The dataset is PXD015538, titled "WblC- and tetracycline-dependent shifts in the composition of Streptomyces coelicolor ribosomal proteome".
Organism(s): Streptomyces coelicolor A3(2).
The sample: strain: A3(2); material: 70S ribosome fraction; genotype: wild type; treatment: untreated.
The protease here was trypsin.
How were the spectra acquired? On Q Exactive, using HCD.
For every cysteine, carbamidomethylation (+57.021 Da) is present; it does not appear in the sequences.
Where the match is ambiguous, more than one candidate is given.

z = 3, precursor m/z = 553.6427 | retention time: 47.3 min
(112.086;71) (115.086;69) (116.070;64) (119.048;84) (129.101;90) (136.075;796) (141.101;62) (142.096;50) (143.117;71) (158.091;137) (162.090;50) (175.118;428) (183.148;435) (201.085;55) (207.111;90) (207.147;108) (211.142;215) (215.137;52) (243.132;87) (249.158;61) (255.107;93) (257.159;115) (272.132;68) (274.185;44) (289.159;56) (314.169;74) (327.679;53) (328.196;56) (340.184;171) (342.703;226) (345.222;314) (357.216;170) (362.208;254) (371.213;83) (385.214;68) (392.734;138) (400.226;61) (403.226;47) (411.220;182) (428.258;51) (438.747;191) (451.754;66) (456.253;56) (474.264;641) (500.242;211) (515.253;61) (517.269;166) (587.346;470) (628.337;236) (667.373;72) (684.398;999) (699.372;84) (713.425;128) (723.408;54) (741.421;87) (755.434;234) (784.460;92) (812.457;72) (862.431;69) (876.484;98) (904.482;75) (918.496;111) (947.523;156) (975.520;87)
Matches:
1. IDRDKLYAPLEAVR (prob. 0.99)
Formula: C74H123N21O22
Calculated monoisotopic mass: 1657.9152 Da
Precursor mass error: -5.3 ppm
Matched intensity: 78%
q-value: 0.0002
Observed mass: 1657.906 Da
Stretches of unproven order: I1-R3
Peak assignments:
* 112.09 = Imm-R-NH3
* 136.08 = Imm-Y
* 158.09 = y_1-NH3
* 175.12 = y_1
* 183.15 = internal PL-CO
* 201.09 = internal EA
* 211.14 = internal PL
* 215.14 = internal LE-CO
* 243.13 = internal LE
* 257.16 = y_2-NH3
* 272.13 = internal DR
* 274.19 = y_2
* 314.17 = internal LEA
* 328.20 = y_3-NH3
* 340.18 = internal PLE
* 342.70 = y_6++
* 345.22 = y_3
* 362.21 = b_6-H2O++
* 371.21 = b_6++
* 385.21 = b_3
* 400.23 = internal RDK
* 411.22 = internal APLE
* 456.25 = y_4-H2O
* 474.26 = y_4
* 500.24 = b_4
* 515.25 = internal DRDK
* 587.35 = y_5
* 628.34 = b_5
* 667.37 = y_6-NH3
* 684.40 = y_6
* 713.43 = a_6
* 723.41 = b_6-H2O
* 741.42 = b_6
* 755.43 = y_7
* 876.48 = a_7
* 904.48 = b_7
* 918.50 = y_8
* 947.52 = a_8
* 975.52 = b_8